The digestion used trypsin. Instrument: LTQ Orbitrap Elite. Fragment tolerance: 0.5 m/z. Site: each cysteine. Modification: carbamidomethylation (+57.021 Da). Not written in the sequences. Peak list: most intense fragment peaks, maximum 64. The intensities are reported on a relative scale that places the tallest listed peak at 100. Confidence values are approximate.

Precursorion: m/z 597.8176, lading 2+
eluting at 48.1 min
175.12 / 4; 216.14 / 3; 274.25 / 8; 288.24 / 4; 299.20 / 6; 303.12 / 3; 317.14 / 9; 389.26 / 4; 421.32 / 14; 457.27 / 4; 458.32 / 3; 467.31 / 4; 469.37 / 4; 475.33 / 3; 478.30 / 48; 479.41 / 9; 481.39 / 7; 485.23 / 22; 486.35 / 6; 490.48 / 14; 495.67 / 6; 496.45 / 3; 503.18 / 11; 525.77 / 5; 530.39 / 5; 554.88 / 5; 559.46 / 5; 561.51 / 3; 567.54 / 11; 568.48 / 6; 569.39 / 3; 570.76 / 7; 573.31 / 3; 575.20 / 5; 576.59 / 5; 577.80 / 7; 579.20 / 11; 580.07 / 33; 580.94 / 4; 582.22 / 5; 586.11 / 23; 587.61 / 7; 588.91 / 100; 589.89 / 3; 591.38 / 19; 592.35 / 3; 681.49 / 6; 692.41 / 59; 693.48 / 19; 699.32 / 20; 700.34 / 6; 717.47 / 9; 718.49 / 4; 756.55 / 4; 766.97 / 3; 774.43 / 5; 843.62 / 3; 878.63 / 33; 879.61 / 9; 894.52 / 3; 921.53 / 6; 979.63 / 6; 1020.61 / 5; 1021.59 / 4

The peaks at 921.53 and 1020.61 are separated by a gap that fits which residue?
Difference 99.08, in line with valine (V) (residue mass 99.07).

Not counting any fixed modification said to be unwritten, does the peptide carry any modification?
No, there is none to report.

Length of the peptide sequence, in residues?
Residues: 11.

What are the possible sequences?
SGATWTLGFVR
Estimated probability: 99%
Lower-ranked matches: none

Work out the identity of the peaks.
y1 = 175.12 | b3 = 216.14 | y2 = 274.25 | b4-H2O = 299.20 | b4 = 317.14 | y3 = 421.32 | y4 = 478.30 | y4 13C = 479.41 | b5-H2O = 485.23 | b5-H2O 13C = 486.35 | y8(2+) = 490.48 | b5 = 503.18 | y9(2+) = 525.77 | p-H2O(2+) = 588.91 | y5 = 591.38 | y5 13C = 592.35 | y6 = 692.41 | y6 13C = 693.48 | b7-H2O = 699.32 | b7-H2O 13C = 700.34 | b7 = 717.47 | b7 13C = 718.49 | b8 = 774.43 | y7 = 878.63 | y7 13C = 879.61 | b9 = 921.53 | y8 = 979.63 | b10 = 1020.61 | b10 13C = 1021.59

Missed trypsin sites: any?
None present.